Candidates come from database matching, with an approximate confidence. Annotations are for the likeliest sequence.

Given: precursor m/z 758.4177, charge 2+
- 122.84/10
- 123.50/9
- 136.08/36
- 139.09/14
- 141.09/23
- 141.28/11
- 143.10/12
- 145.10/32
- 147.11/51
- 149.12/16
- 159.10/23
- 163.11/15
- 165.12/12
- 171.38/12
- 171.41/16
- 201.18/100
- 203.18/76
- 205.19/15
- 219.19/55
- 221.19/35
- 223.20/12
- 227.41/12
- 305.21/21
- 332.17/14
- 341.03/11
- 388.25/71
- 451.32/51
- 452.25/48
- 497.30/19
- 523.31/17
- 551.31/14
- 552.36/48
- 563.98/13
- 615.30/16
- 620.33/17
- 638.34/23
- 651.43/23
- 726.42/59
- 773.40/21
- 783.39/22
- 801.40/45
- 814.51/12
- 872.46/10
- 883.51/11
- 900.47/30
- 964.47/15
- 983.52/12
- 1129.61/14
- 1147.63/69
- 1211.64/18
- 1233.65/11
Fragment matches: 451.32 is y1 | 552.36 is y2 | 651.43 is y3 | 814.51 is y4 | 452.25 is b1 | 615.30 is b2 | 964.47 is b5 | 883.51 is y5-H2O | 551.31 is b2-CH4SO | 638.34 is b3-CH4SO | 801.40 is b4-CH4SO | 900.47 is b5-CH4SO | 726.42 is precursor-CH4SO^2+ | 136.08 is imm(Y) | 305.21 is cleaved tag
Suggested sequence: (itraq8)-M(ox)YSYVTK(itraq8), 0.99
Formula: C55[13C]14H110N14[15N]2O19S
Precursor mass error: -3.7 ppm
Explained intensity: 33%
Bond coverage: 6 of 6
Neutral mass: 1514.821 Da

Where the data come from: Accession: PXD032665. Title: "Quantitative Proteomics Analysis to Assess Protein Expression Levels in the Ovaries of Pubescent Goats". Material from Capra hircus was analysed. The sample: strain: Anhui white goat; material: ovary; itraq mix: prepubertal and pubertal ovaries. Proteolysis was carried out with trypsin. Analysis was carried out on Q Exactive HF.